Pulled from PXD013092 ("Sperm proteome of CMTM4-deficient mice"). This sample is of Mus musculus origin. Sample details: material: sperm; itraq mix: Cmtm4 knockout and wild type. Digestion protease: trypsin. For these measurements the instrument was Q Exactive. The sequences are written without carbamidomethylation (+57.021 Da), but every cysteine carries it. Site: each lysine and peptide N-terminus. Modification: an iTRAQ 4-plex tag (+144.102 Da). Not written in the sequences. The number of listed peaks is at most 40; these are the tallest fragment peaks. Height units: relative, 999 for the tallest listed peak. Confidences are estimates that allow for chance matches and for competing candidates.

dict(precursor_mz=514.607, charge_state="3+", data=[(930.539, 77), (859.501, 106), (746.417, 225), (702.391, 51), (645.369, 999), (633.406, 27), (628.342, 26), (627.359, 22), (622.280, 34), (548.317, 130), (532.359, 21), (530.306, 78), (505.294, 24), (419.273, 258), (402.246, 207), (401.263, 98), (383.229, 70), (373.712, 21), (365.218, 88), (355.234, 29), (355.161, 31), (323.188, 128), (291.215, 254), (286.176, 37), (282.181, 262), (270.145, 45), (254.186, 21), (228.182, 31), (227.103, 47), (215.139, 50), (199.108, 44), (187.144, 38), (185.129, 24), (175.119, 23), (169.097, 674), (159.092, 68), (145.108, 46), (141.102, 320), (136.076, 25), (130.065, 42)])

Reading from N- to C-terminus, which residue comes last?
The residue is lysine (K).

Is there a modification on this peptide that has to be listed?
Nope.

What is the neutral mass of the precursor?
The calculation (m/z − 1.00728) × 3 returns 1540.799 Da.

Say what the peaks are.
291.215: y1 | 419.273: y2 | 532.359: y3 | 633.406: y4 | 622.280: b4 | 401.263: y2-H2O | 402.246: y2-NH3 | 159.092: imm. W | 145.108: whole tag

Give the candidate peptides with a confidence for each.
TMMNTWTLQK
Match confidence: high, 99%
Next best: none found